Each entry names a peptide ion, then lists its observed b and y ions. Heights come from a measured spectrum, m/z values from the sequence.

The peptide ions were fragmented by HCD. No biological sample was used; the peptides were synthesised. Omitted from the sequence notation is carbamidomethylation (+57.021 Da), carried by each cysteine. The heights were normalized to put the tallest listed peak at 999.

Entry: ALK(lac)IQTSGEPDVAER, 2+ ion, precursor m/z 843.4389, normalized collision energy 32
175.119 240 y1
185.128 76 b2
304.162 55 y2
375.199 107 y3
385.245 999 b3
474.267 237 y4
498.329 116 b4
589.294 23 y5
594.778 6 y11(2+)
626.387 18 b5
686.347 409 y6
727.435 28 b6
751.378 277 y13(2+)
814.467 16 b7
815.389 46 y7
871.488 3 b8
872.411 188 y8
959.443 269 y9
1000.531 5 b9
1060.491 354 y10
1188.549 561 y11
1212.611 8 b11
1301.633 260 y12

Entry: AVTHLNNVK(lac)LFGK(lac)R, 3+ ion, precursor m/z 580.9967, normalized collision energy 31
171.113 37 b2
175.119 327 y1
216.632 6 y3(2+)
272.160 30 b3
290.166 96 y4(2+)
318.677 13 b6(2+)
346.708 15 y5(2+)
375.235 171 y2
375.698 51 b7(2+)
409.219 68 b4
425.233 18 b8(2+)
432.257 467 y3
446.766 30 y6(2+)
496.300 23 y7(2+)
522.303 144 b5
525.291 40 b9(2+)
553.322 10 y8(2+)
579.325 963 y4
636.346 110 b6
692.409 999 y5
735.415 22 y11(2+)
750.389 419 b7
849.458 418 b8
892.525 598 y6
991.594 6 y7
1049.574 69 b9
1162.658 43 b10
1366.748 3 b12

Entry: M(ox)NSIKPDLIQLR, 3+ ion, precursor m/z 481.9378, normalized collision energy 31
175.119 482 y1
208.634 28 y3(2+)
262.086 205 b2
265.176 76 y4(2+)
288.203 233 y2
295.652 23 b5(2+)
321.719 29 y5(2+)
349.118 34 b3
401.692 16 b7(2+)
416.262 999 y3
427.758 248 y7(2+)
458.234 42 b8(2+)
462.202 45 b4
491.806 209 y8(2+)
514.776 6 b9(2+)
529.346 540 y4
548.348 50 y9(2+)
590.297 11 b5
591.864 144 y10(2+)
642.430 243 y5
648.885 121 y11(2+)
687.349 5 b6
757.457 167 y6
802.376 18 b7
854.509 860 y7
915.460 39 b8
982.604 81 y8
1095.688 9 y9

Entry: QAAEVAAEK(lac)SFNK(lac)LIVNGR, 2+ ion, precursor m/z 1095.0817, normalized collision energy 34
175.119 433 y1
200.103 333 b2
232.140 233 y2
271.140 311 b3
346.183 549 y3
400.183 419 b4
445.252 731 y4
499.251 76 b5
558.336 410 y5
570.288 67 b6
671.420 325 y6
871.536 211 y7
985.579 310 y8
1132.647 306 y9
1219.679 999 y10
1419.795 564 y11
1548.838 473 y12
1619.875 745 y13
1690.912 701 y14
1789.981 138 y15

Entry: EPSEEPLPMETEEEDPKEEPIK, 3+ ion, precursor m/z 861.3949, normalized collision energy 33
147.113 223 y1
227.103 72 b2
357.250 395 y3
420.745 211 y7(2+)
443.177 124 b4
486.292 93 y4
572.220 41 b5
615.335 107 y5
671.822 39 y11(2+)
722.346 94 y12(2+)
743.430 42 y6
782.357 91 b7
786.867 113 y13(2+)
840.483 831 y7
852.388 49 y14(2+)
900.914 999 y15(2+)
955.509 106 y8
1005.982 177 y17(2+)
1084.552 95 y9
1213.595 176 y10
1342.637 92 y11
1443.685 163 y12
1572.728 98 y13
1800.821 116 y15

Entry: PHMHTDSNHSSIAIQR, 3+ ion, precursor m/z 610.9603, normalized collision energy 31
175.119 409 y1
235.119 999 b2
252.113 35 b4(2+)
303.178 54 y2
360.150 31 b6(2+)
366.159 39 b3
416.262 17 y3
460.688 10 b8(2+)
487.299 223 y4
503.218 119 b4
513.278 110 y9(2+)
529.217 226 b9(2+)
556.794 57 y10(2+)
572.733 22 b10(2+)
600.383 66 y5
604.266 45 b5
614.307 53 y11(2+)
664.831 134 y12(2+)
687.415 366 y6
708.310 10 b13(2+)
719.293 138 b6
733.361 357 y13(2+)
764.852 4 b14(2+)
774.447 306 y7
798.881 250 y14(2+)
828.881 12 b15(2+)
867.410 168 y15(2+)
911.506 169 y8
920.368 202 b8
1025.549 28 y9
1112.581 9 y10
1227.608 79 y11
1328.655 35 y12
1465.714 14 y13

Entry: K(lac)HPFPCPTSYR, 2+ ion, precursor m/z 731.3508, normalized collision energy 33
175.119 62 y1
338.182 999 y2
435.235 31 b3
582.303 30 b4
623.315 59 y5
1287.583 11 b10

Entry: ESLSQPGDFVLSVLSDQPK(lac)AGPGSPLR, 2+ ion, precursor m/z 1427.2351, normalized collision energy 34
175.119 172 y1
217.082 131 b2
330.166 73 b3
385.256 256 y3
472.288 75 y4
529.309 49 y5
545.257 35 b5
626.362 388 y6
683.383 598 y7
699.331 27 b7
754.421 337 y8
954.537 82 y9
961.426 43 b9
1051.589 999 y10
1060.495 53 b10
1179.648 928 y11
1294.675 284 y12
1381.707 740 y13
1494.791 752 y14
1593.859 288 y15
1680.891 525 y16
1793.976 384 y17
1893.044 96 y18

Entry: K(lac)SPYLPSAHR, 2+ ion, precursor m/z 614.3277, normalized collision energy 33
175.119 95 y1
284.154 32 y5(2+)
288.155 145 b2
312.178 23 y2
340.696 23 y6(2+)
383.215 13 y3
385.208 29 b3
470.247 34 y4
470.754 146 y8(2+)
514.270 12 y9(2+)
527.272 5 b9(2+)
548.271 38 b4
567.300 999 y5
661.356 15 b5
680.384 276 y6
843.447 159 y7
940.500 924 y8
1027.532 134 y9

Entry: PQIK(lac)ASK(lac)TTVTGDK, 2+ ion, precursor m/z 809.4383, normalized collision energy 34
147.113 114 y1
226.119 999 b2
319.161 136 y3
339.203 269 b3
420.209 327 y4
519.277 95 y5
539.319 145 b4
610.356 118 b5
620.325 118 y6
721.373 94 y7
1008.521 318 y9
1079.558 451 y10
1279.674 328 y11
1392.758 360 y12

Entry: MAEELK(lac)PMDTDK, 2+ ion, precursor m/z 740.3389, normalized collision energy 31
147.113 175 y1
203.085 269 b2
262.140 62 y2
332.127 195 b3
363.187 162 y3
453.715 15 y7(2+)
461.170 178 b4
478.214 107 y4
510.258 12 y8(2+)
574.254 115 b5
609.255 61 y5
639.300 14 y10(2+)
706.308 999 y6
774.370 27 b6
906.424 368 y7
1002.463 8 b8
1019.508 137 y8
1148.550 102 y9
1277.593 56 y10
1348.630 41 y11

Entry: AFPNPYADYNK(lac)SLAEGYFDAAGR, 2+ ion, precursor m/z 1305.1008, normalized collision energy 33
175.119 176 y1
219.113 106 b2
232.140 232 y2
303.178 203 y3
316.166 36 b3
374.215 945 y4
430.208 38 b4
489.242 239 y5
636.310 345 y6
690.325 32 b6
761.362 30 b7
799.373 108 y7
856.395 945 y8
985.437 492 y9
987.449 31 b17(2+)
1039.452 42 b9
1056.474 823 y10
1090.500 193 y19(2+)
1169.559 426 y11
1196.048 50 y21(2+)
1256.591 999 y12
1456.707 374 y13
1553.727 65 b13
1570.750 438 y14
1733.813 327 y15
1848.840 334 y16
1919.877 219 y17

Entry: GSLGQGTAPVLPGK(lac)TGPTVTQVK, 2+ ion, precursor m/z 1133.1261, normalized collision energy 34
147.113 51 y1
246.181 40 y2
258.145 61 b3
315.166 60 b4
475.287 187 y4
642.862 53 y12(2+)
772.456 169 y7
829.478 257 y8
868.452 39 b10
930.525 250 y9
1130.642 38 y10
1187.663 102 y11
1284.716 999 y12
1397.800 166 y13
1593.921 361 y15

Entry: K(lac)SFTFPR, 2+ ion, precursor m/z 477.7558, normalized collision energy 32
175.119 348 y1
272.172 347 y2
288.155 335 b2
419.240 243 y3
435.224 83 b3
520.288 340 y4
667.356 999 y5
683.340 33 b5
754.388 930 y6